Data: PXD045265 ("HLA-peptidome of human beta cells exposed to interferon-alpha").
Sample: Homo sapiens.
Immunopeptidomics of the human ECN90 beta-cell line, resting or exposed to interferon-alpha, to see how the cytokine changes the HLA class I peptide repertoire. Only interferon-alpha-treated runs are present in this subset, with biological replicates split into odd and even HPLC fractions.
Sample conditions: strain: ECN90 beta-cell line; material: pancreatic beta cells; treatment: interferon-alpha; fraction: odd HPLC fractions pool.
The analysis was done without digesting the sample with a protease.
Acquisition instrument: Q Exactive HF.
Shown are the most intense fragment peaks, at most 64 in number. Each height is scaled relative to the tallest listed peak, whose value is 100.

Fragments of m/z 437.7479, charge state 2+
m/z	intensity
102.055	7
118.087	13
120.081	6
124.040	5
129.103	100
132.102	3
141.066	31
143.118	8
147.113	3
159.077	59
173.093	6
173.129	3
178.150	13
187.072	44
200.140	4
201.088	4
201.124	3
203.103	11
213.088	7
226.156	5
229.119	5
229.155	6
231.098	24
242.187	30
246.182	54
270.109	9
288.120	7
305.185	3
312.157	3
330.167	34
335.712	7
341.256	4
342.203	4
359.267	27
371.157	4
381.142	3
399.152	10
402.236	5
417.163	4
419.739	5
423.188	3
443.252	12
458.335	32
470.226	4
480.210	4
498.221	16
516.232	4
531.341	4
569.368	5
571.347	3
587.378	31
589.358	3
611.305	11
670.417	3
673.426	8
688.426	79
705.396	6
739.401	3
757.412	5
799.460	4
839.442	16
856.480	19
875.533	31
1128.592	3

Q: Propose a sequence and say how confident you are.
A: GETEVLKV 0.99

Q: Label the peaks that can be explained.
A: {"688.426": "y6", "159.077": "a2", "246.182": "y2", "187.072": "b2", "330.167": "int(TEV)", "458.335": "y4", "587.378": "y5", "242.187": "int(LK)", "359.267": "y3", "231.098": "int(ET)", "498.221": "b5-H2O", "118.087": "y1", "443.252": "int(TEVL)", "203.103": "int(ET-CO)", "611.305": "b6-H2O", "399.152": "b4-H2O", "270.109": "b3-H2O", "213.088": "int(ET-H2O)", "102.055": "Imm-E", "288.120": "b3", "335.712": "y6-H2O++", "229.155": "y2-NH3", "569.368": "y5-H2O", "757.412": "b7", "229.119": "int(EV)", "516.232": "b5", "799.460": "y7-H2O", "417.163": "b4", "342.203": "int(EVL)", "341.256": "y3-H2O", "201.124": "int(EV-CO)", "312.157": "int(TEV-H2O)", "670.417": "y6-H2O", "739.401": "b7-H2O"}